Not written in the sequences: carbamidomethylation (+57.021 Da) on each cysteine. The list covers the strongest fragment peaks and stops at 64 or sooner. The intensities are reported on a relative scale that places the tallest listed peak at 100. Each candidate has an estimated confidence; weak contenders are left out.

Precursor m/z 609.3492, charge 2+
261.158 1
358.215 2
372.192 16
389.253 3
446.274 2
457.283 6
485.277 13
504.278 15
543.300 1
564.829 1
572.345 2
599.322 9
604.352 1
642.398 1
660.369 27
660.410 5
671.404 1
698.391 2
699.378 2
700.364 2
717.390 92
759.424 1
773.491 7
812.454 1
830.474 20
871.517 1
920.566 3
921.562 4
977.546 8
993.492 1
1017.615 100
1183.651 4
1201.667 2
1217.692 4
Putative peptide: AEPFIK(hib)WLK - 0.85
PTMs: hydroxyisobutyrylation on K6
Elemental formula: C61H92N12O14
Precursor mass error: -1.4 ppm
Share of listed intensity explained: 35%
Bond coverage: 5 of 8
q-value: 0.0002
Protein match: Eukaryotic translation initiation factor 5 (Eif5, P59325)
Species: Mus musculus
Marked peaks: y3 = 446.274, y4 = 660.410, y5 = 773.491, y6 = 920.566, y7 = 1017.615, y4-18 = 642.398, y8-18(2+) = 564.829, prec = 1217.692, internal PFI = 358.215, internal PFIK(hib) = 572.345

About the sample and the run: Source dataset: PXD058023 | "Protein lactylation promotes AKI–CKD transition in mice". Origin (species): Mus musculus. Experimental condition: material: kidney. Proteins were cut into peptides with trypsin. MS/MS acquired on timsTOF Pro. Fragments with a clear isotope pattern were recalculated as singly charged ions.